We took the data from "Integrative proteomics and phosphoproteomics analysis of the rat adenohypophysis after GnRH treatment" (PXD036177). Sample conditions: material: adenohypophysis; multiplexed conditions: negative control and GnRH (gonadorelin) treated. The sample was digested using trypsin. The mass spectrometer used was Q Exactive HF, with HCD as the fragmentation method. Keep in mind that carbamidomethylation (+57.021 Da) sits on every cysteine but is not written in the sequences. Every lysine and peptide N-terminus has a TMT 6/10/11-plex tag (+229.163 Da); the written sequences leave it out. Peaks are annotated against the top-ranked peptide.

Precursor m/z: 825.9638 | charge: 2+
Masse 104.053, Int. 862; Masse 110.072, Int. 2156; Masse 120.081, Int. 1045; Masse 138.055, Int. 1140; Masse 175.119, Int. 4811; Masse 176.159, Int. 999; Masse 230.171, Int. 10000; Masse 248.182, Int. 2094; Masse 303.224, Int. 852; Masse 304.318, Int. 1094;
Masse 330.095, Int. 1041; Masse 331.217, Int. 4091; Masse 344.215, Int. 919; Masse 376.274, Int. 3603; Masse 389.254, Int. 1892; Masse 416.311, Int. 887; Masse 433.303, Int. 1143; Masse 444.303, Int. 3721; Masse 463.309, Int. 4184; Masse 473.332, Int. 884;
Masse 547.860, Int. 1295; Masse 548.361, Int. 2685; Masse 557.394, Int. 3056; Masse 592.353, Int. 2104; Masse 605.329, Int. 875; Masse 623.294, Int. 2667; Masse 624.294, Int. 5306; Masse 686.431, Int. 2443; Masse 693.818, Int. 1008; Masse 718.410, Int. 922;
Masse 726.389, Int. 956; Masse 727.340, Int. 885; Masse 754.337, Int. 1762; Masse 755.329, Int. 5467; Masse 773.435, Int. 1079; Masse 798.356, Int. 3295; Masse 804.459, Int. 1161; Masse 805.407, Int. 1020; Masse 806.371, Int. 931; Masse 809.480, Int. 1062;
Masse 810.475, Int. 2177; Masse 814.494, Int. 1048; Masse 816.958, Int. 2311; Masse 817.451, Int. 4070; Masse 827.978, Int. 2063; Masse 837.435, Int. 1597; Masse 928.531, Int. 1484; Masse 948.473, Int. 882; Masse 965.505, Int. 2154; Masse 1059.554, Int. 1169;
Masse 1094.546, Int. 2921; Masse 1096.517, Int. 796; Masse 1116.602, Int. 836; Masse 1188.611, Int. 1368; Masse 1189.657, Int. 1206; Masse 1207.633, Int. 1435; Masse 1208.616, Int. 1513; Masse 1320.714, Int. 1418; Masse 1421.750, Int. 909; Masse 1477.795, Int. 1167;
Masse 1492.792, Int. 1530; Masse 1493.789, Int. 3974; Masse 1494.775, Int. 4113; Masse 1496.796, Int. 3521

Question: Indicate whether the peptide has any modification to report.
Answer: Negative.

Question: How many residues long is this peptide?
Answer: It has 10 residues.

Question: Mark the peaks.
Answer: y1 at 376.274, y2 at 463.309, y3 at 592.353, y5 at 837.435, y6 at 965.505, y7 at 1094.546, y8 at 1207.633, y9 at 1320.714, b1 at 331.217, b2 at 444.303, b3 at 557.394, b4 at 686.431, b5 at 814.494, b6 at 928.531, b7 at 1059.554, b8 at 1188.611, y6-NH3 at 948.473, a1 at 303.224, a2 at 416.311, prec-H2O 2+ at 816.958, prec-NH3 2+ at 817.451, imm(M) at 104.053, cleaved tag at 230.171

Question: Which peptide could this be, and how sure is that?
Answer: TLLEQNMESK
Probability: 99%

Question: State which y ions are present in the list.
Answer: y1, y2, y3, y5, y6, y7, y8 and y9.

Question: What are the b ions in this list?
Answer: b1, b2, b3, b4, b5, b6, b7 and b8.

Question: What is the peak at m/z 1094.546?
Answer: For m/z 1094.546, the assignment is y7: the last 7 residues (EQNMESK), charge 1+.